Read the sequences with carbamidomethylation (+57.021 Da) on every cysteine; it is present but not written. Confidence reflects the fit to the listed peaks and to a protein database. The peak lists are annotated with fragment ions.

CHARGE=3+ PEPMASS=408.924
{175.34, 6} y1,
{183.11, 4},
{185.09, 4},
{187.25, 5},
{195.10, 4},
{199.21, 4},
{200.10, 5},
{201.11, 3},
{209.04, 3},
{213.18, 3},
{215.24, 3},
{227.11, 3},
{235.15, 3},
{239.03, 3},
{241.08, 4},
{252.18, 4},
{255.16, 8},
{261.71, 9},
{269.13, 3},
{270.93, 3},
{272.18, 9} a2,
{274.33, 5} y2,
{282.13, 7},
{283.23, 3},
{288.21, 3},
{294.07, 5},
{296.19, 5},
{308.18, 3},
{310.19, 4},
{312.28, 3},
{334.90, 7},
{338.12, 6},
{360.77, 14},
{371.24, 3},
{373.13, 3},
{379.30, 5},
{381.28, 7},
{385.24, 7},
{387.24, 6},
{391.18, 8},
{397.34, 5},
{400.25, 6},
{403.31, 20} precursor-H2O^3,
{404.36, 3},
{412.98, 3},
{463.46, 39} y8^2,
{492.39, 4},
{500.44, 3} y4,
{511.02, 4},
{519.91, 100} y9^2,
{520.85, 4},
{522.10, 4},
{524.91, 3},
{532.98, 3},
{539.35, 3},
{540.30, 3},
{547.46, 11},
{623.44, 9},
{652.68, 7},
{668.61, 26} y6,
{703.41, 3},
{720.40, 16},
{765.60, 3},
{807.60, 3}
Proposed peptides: {"WLTRPALLVR": 0.99}
PTMs: none | Chemical formula: C58H97N17O12 | Theoretical neutral mass: 1223.7503 Da | Intensity explained: 43% | Bonds covered: 6 of 9 | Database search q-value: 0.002 | Source protein: L-fucose kinase (Fcsk, Q7TMC8) | Location: 660-669 | Neutral mass: 1223.750 Da | Residues the ladder does not order: T3-R4, P5-A6

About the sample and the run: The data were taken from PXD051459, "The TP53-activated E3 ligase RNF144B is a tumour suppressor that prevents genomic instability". Material from Mus musculus was analysed. The study asks which proteins the TP53 target E3 ubiquitin ligase RNF144B controls during suppression of transformation. Oncogene-expressing (E1A and HRas G12V) mouse embryonic fibroblasts carrying a control shRNA against Renilla luciferase or an shRNA against Rnf144b were compared by label-free steady-state proteomics in three biological replicates each. Conditions of this sample: material: oncogene-expressing (E1A, HRas G12V) mouse embryonic fibroblasts; genotype: Rnf144b knockdown (shRNA); medium: DMEM with 10% FBS. The protease here was trypsin. The peptide ions were fragmented by HCD; the mass spectrometer was Orbitrap Eclipse. Low-resolution MS/MS; allow 0.5 m/z on fragment masses.